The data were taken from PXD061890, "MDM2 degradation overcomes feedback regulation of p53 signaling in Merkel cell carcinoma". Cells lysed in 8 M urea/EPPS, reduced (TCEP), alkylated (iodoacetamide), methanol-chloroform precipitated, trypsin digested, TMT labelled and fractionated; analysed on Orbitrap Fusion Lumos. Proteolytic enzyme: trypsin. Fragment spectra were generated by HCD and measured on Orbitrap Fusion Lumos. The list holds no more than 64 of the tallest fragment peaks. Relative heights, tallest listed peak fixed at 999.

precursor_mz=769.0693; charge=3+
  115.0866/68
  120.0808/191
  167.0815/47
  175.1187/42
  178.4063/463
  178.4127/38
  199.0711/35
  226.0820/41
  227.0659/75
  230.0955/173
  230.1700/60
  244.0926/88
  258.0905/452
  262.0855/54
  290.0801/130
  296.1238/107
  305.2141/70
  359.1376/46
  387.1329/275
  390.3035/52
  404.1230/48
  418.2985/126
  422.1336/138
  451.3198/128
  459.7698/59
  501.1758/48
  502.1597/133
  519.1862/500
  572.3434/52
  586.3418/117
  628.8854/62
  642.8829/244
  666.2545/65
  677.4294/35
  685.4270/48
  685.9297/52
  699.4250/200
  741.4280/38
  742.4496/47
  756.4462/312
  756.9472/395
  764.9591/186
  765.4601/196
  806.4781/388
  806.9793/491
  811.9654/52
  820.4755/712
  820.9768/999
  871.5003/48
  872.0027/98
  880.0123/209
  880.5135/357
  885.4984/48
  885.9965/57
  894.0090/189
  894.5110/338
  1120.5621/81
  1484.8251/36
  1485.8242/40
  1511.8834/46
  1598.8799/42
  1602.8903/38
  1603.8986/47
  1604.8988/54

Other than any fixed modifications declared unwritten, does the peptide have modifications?
Modified: yes (a TMTpro tag on the N-terminus and carbamidomethylation on C15).

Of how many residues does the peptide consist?
Residue count: 17.

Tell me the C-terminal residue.
It is asparagine (N).

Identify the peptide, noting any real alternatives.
{"[+304.2071]-LSQERPGVLLNQFPC[+57.0215]EN": "almost certain"}

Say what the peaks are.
{"imm F": 120.08, "y2-18": 244.09, "whole tag": 305.21, "int(PC[+57.0215]E)": 387.13, "a1": 390.30, "y3-18": 404.12, "b1": 418.30, "y3": 422.13, "b5^2": 459.77, "y4-18": 501.18, "y4-17": 502.16, "y4": 519.19, "b8^2": 586.34, "b9^2": 642.88, "y5": 666.25, "b10^2": 699.43, "b11^2": 756.45, "b11^2 isotope": 756.95, "b12-17^2": 811.97, "b12^2": 820.48, "b12^2 isotope": 820.98, "b13-17^2": 885.50, "b13-17^2 isotope": 886.00, "b13^2": 894.01, "b13^2 isotope": 894.51, "b11": 1511.88}

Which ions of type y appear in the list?
y3, y4 and y5.

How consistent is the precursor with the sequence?
The m/z calculates to 769.0692, so the error is +0.2 ppm.

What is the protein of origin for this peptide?
Tubulin--tyrosine ligase-like protein 12 (TTLL12, Q14166), residues 347 to 363.

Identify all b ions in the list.
b1, b5, b8, b9, b10, b11, b12 and b13.